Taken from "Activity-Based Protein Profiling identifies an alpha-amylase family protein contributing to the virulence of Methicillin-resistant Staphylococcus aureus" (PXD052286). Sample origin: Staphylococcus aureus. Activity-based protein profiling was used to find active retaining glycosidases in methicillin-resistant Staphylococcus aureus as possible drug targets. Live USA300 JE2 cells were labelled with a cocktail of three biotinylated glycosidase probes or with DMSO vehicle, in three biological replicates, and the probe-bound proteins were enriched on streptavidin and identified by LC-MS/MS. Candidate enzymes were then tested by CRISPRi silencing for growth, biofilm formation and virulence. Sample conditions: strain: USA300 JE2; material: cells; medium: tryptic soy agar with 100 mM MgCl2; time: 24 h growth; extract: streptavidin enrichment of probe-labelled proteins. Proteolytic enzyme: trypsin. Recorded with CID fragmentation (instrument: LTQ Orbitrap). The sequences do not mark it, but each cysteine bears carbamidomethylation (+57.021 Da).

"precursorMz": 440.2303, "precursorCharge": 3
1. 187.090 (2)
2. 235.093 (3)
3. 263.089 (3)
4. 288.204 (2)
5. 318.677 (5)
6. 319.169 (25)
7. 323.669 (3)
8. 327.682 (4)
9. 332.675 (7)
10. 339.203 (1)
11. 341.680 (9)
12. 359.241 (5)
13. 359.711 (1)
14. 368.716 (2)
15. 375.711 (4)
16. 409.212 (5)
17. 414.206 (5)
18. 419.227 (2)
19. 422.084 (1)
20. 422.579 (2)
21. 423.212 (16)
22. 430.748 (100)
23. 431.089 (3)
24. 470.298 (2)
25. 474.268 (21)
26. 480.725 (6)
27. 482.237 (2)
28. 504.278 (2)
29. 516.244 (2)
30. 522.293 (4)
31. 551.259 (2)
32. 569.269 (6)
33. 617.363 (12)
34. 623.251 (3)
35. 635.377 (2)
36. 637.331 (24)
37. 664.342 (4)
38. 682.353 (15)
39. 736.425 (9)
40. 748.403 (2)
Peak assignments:
- y2, 288.204
- y5 2+, 319.169
- b7-H2O 2+, 332.675
- b7 2+, 341.680
- y3, 359.241
- y6 2+, 375.711
- b8-H2O 2+, 414.206
- y7 2+, 419.227
- b8 2+, 423.212
- y4, 474.268
- b9 2+, 480.725
- b5, 482.237
- b10 2+, 516.244
- b6-H2O, 551.259
- b6, 569.269
- y5, 637.331
- b7-H2O, 664.342
- b7, 682.353
Candidate: SHGTVSIYDALR
P(correct): 50%
Other possibilities: SHGTVSIYDAIR (50%)
Neutral mass: 1317.669 Da